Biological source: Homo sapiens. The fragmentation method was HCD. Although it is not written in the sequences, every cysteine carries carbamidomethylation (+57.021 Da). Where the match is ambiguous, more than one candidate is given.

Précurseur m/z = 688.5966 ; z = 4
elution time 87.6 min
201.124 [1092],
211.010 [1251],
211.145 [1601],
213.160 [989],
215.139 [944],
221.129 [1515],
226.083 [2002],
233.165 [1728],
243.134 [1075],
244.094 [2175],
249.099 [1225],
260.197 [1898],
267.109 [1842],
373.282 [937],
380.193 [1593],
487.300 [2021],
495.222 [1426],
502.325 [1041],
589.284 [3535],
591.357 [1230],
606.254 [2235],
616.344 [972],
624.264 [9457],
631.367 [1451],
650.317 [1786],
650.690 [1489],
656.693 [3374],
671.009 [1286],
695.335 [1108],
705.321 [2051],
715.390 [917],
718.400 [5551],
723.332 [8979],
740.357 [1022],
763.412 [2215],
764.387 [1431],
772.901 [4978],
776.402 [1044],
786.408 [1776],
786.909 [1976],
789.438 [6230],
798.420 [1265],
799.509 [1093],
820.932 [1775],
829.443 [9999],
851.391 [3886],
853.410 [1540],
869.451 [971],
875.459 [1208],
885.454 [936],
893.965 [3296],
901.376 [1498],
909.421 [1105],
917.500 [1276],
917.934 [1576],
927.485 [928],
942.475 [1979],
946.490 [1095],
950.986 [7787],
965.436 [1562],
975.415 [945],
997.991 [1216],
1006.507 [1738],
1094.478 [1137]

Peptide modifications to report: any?
Negative.

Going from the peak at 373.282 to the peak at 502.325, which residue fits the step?
The difference is 129.043, which corresponds to glutamate (E), residue mass 129.043.

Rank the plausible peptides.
{"EHIDEVQNEIDRLNEQASEEILK": "99%"}

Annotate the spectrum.
829.443 is y14^2; 624.264 is b5; 723.332 is b6; 950.986 is y16^2; 789.438 is y7; 718.400 is y6; 772.901 is y13^2; 851.391 is b7; 893.965 is y15^2; 606.254 is b5-H2O; 244.094 is int. NE; 705.321 is b6-H2O; 226.083 is int. NE-H2O; 942.475 is y16-NH3^2; 260.197 is y2; 267.109 is b2; 820.932 is y14-NH3^2; 1006.507 is y17-NH3^2; 380.193 is b3; 917.934 is b15^2; 965.436 is b8; 853.410 is b14^2; 631.367 is y5; 764.387 is y13-NH3^2; 495.222 is b4; 917.500 is y8; 249.099 is b2-H2O; 1094.478 is b9; 695.335 is a6; 909.421 is b15-NH3^2; 243.134 is int. EI; 502.325 is y4; 215.139 is int. EI-CO; 373.282 is y3; 885.454 is y15-NH3^2; 715.390 is y12^2